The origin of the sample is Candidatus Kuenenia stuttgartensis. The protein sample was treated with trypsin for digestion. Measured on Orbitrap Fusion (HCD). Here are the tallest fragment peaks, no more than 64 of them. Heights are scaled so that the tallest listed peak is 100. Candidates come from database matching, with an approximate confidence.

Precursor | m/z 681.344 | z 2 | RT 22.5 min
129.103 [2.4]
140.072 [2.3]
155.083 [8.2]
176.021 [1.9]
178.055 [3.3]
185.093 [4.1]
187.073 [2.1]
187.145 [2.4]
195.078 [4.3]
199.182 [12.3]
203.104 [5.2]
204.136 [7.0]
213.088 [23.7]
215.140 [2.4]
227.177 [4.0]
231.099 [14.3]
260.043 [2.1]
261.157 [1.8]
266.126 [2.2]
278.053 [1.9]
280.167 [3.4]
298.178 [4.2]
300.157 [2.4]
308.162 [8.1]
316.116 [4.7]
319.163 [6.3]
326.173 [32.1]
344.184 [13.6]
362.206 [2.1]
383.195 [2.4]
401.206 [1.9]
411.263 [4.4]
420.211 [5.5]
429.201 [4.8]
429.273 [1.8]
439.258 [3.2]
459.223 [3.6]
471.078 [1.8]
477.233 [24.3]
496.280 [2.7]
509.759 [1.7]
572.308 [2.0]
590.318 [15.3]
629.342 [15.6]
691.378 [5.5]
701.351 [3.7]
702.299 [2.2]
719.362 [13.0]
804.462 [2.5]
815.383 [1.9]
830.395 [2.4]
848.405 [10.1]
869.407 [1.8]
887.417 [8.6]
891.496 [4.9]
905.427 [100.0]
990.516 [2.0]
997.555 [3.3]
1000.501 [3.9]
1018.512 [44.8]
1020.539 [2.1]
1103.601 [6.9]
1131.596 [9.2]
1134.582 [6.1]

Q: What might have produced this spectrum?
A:
* ETIIGEEIGTDGK	99%

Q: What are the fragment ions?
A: 129.103 -> y1-H2O, 187.073 -> int GE, 187.145 -> int TI-CO, 199.182 -> int II-CO, 203.104 -> a2, 204.136 -> y2, 213.088 -> b2-H2O, 215.140 -> int TI, 227.177 -> int II, 231.099 -> b2, 300.157 -> int IGE, 316.116 -> int GEE, 319.163 -> y3, 326.173 -> b3-H2O, 344.184 -> b3, 401.206 -> int EIGT, 420.211 -> y4, 429.201 -> int IGEE, 439.258 -> b4-H2O, 459.223 -> y5-H2O, 477.233 -> y5, 496.280 -> b5-H2O, 509.759 -> y10++, 572.308 -> y6-H2O, 590.318 -> y6, 701.351 -> y7-H2O, 719.362 -> y7, 830.395 -> y8-H2O, 848.405 -> y8, 887.417 -> y9-H2O, 905.427 -> y9, 1000.501 -> y10-H2O, 1018.512 -> y10, 1131.596 -> y11

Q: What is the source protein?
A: Multifunctional fusion protein (secF, A0A6G7GKN5, Kuenenia stuttgartiensis), residues 65 to 77; the same sequence is also encoded elsewhere (other genes: 1).

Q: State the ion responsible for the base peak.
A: m/z 905.427 represents y9, namely the last 9 residues (GEEIGTDGK), charge 1+.

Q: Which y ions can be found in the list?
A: y2, y3, y4, y5, y6, y7, y8, y9, y10 and y11.

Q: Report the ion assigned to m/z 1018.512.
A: Peak m/z 1018.512 -> y10: the last 10 residues (IGEEIGTDGK), charge 1+.